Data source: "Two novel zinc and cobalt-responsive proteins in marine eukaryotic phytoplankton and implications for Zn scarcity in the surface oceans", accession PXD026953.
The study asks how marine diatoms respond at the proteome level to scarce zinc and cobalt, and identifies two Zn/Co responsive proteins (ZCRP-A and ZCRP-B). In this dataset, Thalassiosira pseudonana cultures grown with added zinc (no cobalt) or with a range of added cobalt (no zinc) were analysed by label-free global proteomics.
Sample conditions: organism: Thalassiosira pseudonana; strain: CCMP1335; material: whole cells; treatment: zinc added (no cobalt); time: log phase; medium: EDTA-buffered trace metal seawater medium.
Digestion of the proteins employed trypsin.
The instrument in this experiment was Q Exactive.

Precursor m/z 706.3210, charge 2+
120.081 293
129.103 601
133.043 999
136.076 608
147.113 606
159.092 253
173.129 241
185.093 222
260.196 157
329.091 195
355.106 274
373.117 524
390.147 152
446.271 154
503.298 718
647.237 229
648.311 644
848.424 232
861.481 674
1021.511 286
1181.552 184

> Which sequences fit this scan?
- ETC[+57.0215]C[+57.0215]SSALGWLK: 99%

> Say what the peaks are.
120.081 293 ?
129.103 601 y1-18
133.043 999 immonium C(cam)
136.076 608 ?
147.113 606 y1
159.092 253 immonium W
173.129 241 ?
185.093 222 ?
260.196 157 y2
329.091 195 ?
355.106 274 ?
373.117 524 b3-18
390.147 152 ?
446.271 154 y3
503.298 718 y4
647.237 229 ?
648.311 644 ?
848.424 232 ?
861.481 674 y8
1021.511 286 y9
1181.552 184 y10

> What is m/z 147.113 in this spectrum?
The signal at m/z 147.113 corresponds to y1, namely the last residue (K), charge 1+.

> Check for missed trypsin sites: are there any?
It has none.

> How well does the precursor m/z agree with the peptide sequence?
Using the theoretical m/z of 706.3209, one obtains an error of +0.2 ppm.

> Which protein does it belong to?
Copper induced cell-surface protein (THAPSDRAFT_24571, B8CAV0, Thalassiosira pseudonana), residues 513 to 524 (not unique: other genes encoding it, 1).